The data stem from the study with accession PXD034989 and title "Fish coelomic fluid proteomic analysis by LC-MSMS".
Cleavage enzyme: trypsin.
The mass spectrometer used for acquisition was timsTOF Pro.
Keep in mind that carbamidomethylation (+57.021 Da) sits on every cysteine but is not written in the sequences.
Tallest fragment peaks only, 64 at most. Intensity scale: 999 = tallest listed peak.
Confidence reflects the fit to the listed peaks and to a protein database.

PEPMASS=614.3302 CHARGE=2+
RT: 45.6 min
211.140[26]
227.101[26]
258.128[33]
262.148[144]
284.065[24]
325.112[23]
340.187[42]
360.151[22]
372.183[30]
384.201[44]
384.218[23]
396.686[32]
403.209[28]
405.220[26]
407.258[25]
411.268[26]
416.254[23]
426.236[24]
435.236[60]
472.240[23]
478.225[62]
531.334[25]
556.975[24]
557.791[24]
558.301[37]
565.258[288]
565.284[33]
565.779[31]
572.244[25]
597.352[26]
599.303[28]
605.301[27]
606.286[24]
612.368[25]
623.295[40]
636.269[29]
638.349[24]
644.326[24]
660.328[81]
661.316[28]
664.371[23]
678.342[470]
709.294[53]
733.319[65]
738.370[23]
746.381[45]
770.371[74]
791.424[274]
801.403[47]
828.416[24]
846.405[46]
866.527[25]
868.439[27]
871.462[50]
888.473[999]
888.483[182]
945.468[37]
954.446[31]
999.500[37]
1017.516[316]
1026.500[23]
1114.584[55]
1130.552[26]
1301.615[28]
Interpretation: LPEPIISTDSR (likely) / IPEPILSTDSR (long shot)
Leucine and isoleucine cannot be told apart here.
Observed mass: 1226.646 Da
Matched peaks, taking the likeliest candidate:
262.148	y2
478.225	y4
565.258	y5
678.342	y6
791.424	y7
888.483	y8
1017.516	y9
1114.584	y10
557.791	y10++
211.140	b2
340.187	b3
360.151	y3-NH3
660.328	y6-H2O
661.316	y6-NH3
871.462	y8-NH3
999.500	y9-H2O
227.101	int PE